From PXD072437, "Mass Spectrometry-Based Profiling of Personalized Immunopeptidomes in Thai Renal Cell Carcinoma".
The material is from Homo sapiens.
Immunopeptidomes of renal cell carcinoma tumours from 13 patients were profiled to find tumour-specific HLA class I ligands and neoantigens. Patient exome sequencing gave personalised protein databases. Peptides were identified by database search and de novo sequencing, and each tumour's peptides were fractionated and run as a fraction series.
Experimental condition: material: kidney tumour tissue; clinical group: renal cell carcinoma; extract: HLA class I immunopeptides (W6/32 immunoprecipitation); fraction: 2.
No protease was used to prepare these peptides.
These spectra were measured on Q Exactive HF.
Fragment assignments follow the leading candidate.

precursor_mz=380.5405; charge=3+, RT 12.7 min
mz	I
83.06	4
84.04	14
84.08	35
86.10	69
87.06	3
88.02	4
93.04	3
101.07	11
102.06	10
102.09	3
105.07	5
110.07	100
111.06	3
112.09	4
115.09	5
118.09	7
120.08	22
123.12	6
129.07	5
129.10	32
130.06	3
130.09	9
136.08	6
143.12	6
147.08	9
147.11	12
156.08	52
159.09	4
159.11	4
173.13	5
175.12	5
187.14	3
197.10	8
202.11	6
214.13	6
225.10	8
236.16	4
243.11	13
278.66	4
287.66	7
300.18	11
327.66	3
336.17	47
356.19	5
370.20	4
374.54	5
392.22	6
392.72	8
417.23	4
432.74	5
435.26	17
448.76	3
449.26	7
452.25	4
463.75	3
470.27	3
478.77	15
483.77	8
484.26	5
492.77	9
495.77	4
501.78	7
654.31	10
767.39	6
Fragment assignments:
156.08 → y1 +H
243.11 → y2 +S
356.19 → y3 +L
278.66 → y5^2 +LS
392.22 → y7^2 +LN
470.27 → b4
225.10 → y2-H2O
452.25 → b4-H2O
767.39 → b7-NH3
374.54 → parent-H2O^3
84.04 → Q-NH3 immonium
86.10 → L/I immonium
87.06 → N immonium
101.07 → Q immonium
110.07 → H immonium
Best match: IQDLNLSLSH, very high, 98%
Modified residues: none; Chemical formula: C49H82N14O17; Mass error: +1.3 ppm; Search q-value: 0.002; Protein: A disintegrin and metalloproteinase with thrombospondin motifs 10 (ADAMTS10, Q9H324); Position in protein: 736-745; Residues whose order the peaks leave open: I1-D3, L6-S7